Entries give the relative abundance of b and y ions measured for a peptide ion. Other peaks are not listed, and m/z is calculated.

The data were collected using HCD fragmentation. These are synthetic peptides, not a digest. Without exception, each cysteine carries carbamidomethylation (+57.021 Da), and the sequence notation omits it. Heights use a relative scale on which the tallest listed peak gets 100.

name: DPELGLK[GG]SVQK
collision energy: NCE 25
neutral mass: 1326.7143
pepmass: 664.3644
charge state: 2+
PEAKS
147.113, 11 (y1)
213.087, 12 (b2)
275.171, 8 (y2)
342.130, 69 (b3)
374.240, 4 (y3)
437.261, 1 (y7²⁺)
455.214, 30 (b4)
461.272, 18 (y4)
493.803, 6 (y8²⁺)
512.235, 14 (b5)
558.325, 9 (y9²⁺)
606.851, 87 (y10²⁺)
625.319, 15 (b6)
703.410, 27 (y5)
816.494, 15 (y6)
867.457, 11 (b7)
873.515, 100 (y7)
954.489, 2 (b8)
986.599, 30 (y8)
1053.557, 4 (b9)
1115.642, 10 (y9)
1181.616, 7 (b10)

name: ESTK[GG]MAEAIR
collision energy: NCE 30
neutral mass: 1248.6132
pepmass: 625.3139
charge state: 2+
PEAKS
175.119, 20 (y1)
217.082, 3 (b2)
288.203, 9 (y2)
359.240, 23 (y3)
466.753, 20 (y7²⁺)
488.283, 26 (y4)
517.277, 28 (y8²⁺)
559.320, 82 (y5)
560.793, 6 (y9²⁺)
690.360, 100 (y6)
762.345, 2 (b6)
932.498, 20 (y7)
1033.546, 8 (y8)
1120.578, 1 (y9)

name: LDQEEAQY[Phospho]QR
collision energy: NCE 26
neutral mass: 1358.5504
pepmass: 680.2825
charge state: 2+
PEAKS
175.119, 9 (y1)
229.118, 20 (b2)
303.178, 16 (y2)
357.177, 32 (b3)
437.676, 2 (y6²⁺)
486.219, 25 (b4)
546.207, 56 (y3)
566.227, 45 (y8²⁺)
615.262, 19 (b5)
623.740, 20 (y9²⁺)
674.266, 51 (y4)
686.299, 11 (b6)
745.303, 100 (y5)
814.358, 7 (b7)
874.345, 61 (y6)
1003.388, 44 (y7)
1057.387, 3 (b8)
1131.447, 3 (y8)
1185.446, 2 (b9)
1246.474, 10 (y9)

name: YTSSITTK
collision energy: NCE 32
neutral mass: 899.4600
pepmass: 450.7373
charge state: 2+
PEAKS
147.113, 11 (y1)
248.160, 26 (y2)
265.118, 17 (b2)
349.208, 46 (y3)
462.292, 13 (y4)
549.324, 16 (y5)
636.356, 100 (y6)
737.404, 61 (y7)

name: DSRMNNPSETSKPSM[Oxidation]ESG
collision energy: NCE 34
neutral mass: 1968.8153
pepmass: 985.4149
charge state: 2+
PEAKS
359.167, 10 (b3)
439.149, 13 (y4)
490.208, 5 (b4)
516.214, 5 (b9²⁺)
526.181, 8 (y5)
604.251, 13 (b5)
623.234, 100 (y6)
718.294, 46 (b6)
722.828, 14 (b13²⁺)
751.329, 8 (y7)
815.346, 4 (b7)
838.361, 11 (y8)
884.385, 5 (y16²⁺)
902.378, 12 (b8)
904.383, 6 (b16²⁺)
927.901, 17 (y17²⁺)
939.409, 8 (y9)
1031.421, 41 (b9)
1132.469, 17 (b10)
1219.501, 25 (b11)
1252.536, 5 (y12)
1347.596, 92 (b12)

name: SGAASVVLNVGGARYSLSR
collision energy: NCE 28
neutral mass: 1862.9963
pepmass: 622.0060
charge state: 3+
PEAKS
145.061, 8 (b2)
175.119, 1 (y1)
216.098, 22 (b3)
287.135, 8 (b4)
374.167, 4 (b5)
473.235, 3 (b6)
483.759, 4 (y9²⁺)
533.294, 3 (y10²⁺)
572.304, 2 (b7)
590.315, 19 (y11²⁺)
646.857, 43 (y12²⁺)
696.391, 100 (y13²⁺)
745.926, 47 (y14²⁺)
789.442, 87 (y15²⁺)
824.960, 34 (y16²⁺)
860.479, 5 (y17²⁺)
888.989, 2 (y18²⁺)

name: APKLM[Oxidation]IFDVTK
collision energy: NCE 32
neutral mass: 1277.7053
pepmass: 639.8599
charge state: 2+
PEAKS
147.113, 52 (y1)
169.097, 34 (b2)
248.160, 54 (y2)
297.192, 27 (b3)
347.229, 40 (y3)
410.276, 32 (b4)
462.256, 14 (y4)
466.749, 9 (b8²⁺)
555.815, 54 (y9²⁺)
557.312, 9 (b5)
566.807, 5 (b10²⁺)
604.341, 100 (y10²⁺)
609.324, 21 (y5)
670.396, 10 (b6)
722.408, 22 (y6)
817.464, 5 (b7)
869.444, 38 (y7)
932.491, 24 (b8)
982.528, 52 (y8)
1031.559, 10 (b9)
1110.623, 26 (y9)
1132.607, 9 (b10)

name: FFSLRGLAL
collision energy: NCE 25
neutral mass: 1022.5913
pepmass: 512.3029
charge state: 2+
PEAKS
132.102, 11 (y1)
203.139, 17 (y2)
295.144, 31 (b2)
365.235, 1 (y7²⁺)
382.176, 4 (b3)
411.237, 3 (b7²⁺)
438.769, 4 (y8²⁺)
446.756, 15 (b8²⁺)
529.346, 4 (y5)
642.430, 7 (y6)
651.361, 5 (b5)
729.462, 100 (y7)
821.467, 25 (b7)
876.530, 12 (y8)
892.504, 24 (b8)

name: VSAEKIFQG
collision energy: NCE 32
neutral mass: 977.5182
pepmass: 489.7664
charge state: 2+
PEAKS
187.108, 92 (b2)
204.098, 25 (y2)
258.145, 23 (b3)
351.166, 15 (y3)
387.187, 12 (b4)
464.250, 7 (y4)
515.282, 7 (b5)
592.345, 36 (y5)
628.366, 23 (b6)
721.388, 38 (y6)
792.425, 85 (y7)
879.457, 100 (y8)